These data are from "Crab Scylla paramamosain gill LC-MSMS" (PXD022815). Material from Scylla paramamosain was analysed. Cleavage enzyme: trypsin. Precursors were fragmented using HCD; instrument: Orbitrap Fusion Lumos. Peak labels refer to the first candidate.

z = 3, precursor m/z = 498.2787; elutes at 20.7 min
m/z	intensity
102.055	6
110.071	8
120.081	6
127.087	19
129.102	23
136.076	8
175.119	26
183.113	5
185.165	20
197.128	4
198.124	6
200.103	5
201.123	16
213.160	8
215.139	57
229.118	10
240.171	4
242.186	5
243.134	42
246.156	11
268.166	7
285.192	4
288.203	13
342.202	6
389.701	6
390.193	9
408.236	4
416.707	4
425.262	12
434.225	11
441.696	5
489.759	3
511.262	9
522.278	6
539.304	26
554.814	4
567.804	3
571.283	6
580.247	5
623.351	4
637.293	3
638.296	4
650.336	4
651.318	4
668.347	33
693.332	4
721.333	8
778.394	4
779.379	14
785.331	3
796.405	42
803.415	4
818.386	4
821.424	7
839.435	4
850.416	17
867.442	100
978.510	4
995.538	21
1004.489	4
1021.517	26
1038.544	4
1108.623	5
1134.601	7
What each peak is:
y_1+ +R: 175.119
y_2+ +I: 288.203
y_3+ +H: 425.262
y_4+ +N: 539.304
y_5+ +E: 668.347
y_6+ +Q: 796.405
y_7+ +A: 867.442
y_7++: 434.225
y_8+ +K[Carbamyl]: 1038.544
b_2+ +LE: 243.134
b_3+ +V: 342.202
y_3-NH3+: 408.236
y_4-NH3+: 522.278
y_5-H2O+: 650.336
y_5-NH3+: 651.318
y_6-H2O+: 778.394
y_6-NH3+: 779.379
y_6-H2O++: 389.701
y_6-NH3++: 390.193
y_7-NH3+: 850.416
y_8-NH3+: 1021.517
y_8-NH3++: 511.262
y_9-NH3+: 1134.601
y_9-NH3++: 567.804
a_2+: 215.139
VL-CO internal: 185.165
AQ internal: 200.103
EV-CO internal: 201.123
VL internal: 213.160
EV internal: 229.118
LK[Carbamyl] internal: 285.192
imm(E): 102.055
imm(H): 110.071
Leading candidate: LEVLK[Carbamyl]AQENHIR 85%
Modified residues: carbamylation on K5
Calculated mass: 1491.8158 Da
Error: -1.0 ppm
Intensity explained: 73%
Bonds covered: 10 of 11
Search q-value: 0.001
Neutral mass: 1491.814 Da
Order not shown by the fragments: L1-E2